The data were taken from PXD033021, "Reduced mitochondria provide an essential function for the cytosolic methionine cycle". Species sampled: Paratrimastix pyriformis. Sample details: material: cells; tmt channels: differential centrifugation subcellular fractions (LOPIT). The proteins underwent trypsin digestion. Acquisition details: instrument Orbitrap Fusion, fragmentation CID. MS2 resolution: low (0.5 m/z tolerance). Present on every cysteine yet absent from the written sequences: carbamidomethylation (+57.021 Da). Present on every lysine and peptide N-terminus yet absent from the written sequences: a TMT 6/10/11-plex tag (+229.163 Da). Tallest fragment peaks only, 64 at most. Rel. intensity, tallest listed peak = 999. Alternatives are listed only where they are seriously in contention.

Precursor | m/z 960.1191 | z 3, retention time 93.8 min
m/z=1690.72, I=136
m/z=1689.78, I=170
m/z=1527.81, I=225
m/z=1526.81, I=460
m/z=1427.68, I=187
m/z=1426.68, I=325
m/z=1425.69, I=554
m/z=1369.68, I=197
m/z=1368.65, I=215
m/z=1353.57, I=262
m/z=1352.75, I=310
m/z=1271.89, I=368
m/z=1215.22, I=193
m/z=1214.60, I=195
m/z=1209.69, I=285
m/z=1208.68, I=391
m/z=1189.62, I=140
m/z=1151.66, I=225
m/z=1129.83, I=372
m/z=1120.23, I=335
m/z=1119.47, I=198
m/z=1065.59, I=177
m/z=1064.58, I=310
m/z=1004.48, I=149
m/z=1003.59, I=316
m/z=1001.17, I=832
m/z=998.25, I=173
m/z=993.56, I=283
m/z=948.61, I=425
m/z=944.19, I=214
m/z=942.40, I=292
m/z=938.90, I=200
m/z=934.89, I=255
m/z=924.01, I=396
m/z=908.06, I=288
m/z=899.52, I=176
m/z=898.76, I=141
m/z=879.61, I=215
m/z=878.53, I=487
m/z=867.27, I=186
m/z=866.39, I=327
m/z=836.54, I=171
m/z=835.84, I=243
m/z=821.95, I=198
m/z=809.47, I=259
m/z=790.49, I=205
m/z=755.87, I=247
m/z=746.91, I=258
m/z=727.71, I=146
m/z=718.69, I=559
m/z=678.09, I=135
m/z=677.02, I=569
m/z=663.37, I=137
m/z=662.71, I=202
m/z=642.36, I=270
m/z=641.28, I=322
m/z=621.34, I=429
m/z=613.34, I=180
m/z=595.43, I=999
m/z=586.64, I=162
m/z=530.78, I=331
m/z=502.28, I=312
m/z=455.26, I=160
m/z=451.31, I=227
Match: PQWPAGHGEYTGCGSADQEGLIYR
Confidence in the match: almost certain, 99%
Next best: n/a
Modified residues: only the fixed ones
Calculated monoisotopic mass: 2877.3343 Da
Matched intensity: 70%
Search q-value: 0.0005
Protein: ATP-grasp domain-containing protein (PAPYR_3956, A0ABQ8UL09)
Location: 355-378
Protein's organism: Paratrimastix pyriformis
Order taken from the database: P1-Q2, P4-A5, Q18-E19, G20-L21, I22-R24
Ions assigned: {"y_3": 451.31, "y_5": 621.34, "y_7": 878.53, "y_8": 993.56, "y_9": 1064.58, "y_10": 1151.66, "y_11": 1208.68, "y_12": 1368.65, "y_13": 1425.69, "y_14": 1526.81, "y_15": 1689.78, "y_17^2": 938.90, "y_21^2": 1119.47, "b_2": 455.26, "b_3": 641.28, "b_5": 809.47, "b_6": 866.39, "b_7": 1003.59, "b_7^2": 502.28, "b_8^2": 530.78, "b_9": 1189.62, "b_9^2": 595.43, "b_10^2": 677.02, "b_11^2": 727.71, "b_12^2": 755.87, "b_13^2": 835.84, "b_15^2": 908.06, "b_17^2": 1001.17, "b_19^2": 1129.83, "b_21^2": 1214.60, "a_3": 613.34, "b_12-H2O^2 or y_21^3": 746.91, "b_10 or b_23^2": 1352.75, "b_6 M+1": 867.27, "y_7 M+1": 879.61, "b_7 M+1": 1004.48, "y_9 M+1": 1065.59, "y_11 M+1": 1209.69, "y_12 M+1": 1369.68, "y_13 M+1": 1426.68, "y_14 M+1": 1527.81, "y_15 M+1": 1690.72}